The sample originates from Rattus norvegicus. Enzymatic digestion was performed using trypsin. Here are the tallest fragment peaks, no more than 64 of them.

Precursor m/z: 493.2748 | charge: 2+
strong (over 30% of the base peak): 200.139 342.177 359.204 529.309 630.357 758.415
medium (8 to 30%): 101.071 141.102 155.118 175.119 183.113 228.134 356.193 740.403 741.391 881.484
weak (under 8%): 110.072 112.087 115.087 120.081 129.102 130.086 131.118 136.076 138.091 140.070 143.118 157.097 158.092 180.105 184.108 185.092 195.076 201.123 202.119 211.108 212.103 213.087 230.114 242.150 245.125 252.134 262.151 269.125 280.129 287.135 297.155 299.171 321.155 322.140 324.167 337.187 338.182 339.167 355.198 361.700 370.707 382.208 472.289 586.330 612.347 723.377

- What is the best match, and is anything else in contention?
  NLQTGIPSR
Probability correct: 0.99

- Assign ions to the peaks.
  101.071 imm(Q); 112.087 imm(R-NH3); 157.097 internal-PS-CO; 158.092 y_1-NH3; 175.119 y_1; 185.092 internal-PS; 200.139 a_2; 202.119 internal-QT-CO; 211.108 b_2-NH3; 212.103 internal-QT-H2O; 228.134 b_2; 230.114 internal-QT; 242.150 internal-LQ; 245.125 y_2-NH3; 262.151 y_2; 269.125 internal-QTG-H2O; 287.135 internal-QTG; 338.182 b_3-H2O; 339.167 b_3-NH3; 342.177 y_3-NH3; 355.198 internal-GIPS; 356.193 b_3; 359.204 y_3; 370.707 y_7-H2O++; 472.289 y_4; 529.309 y_5; 612.347 y_6-H2O; 630.357 y_6; 740.403 y_7-H2O; 741.391 y_7-NH3; 758.415 y_7

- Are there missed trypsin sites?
  There are none.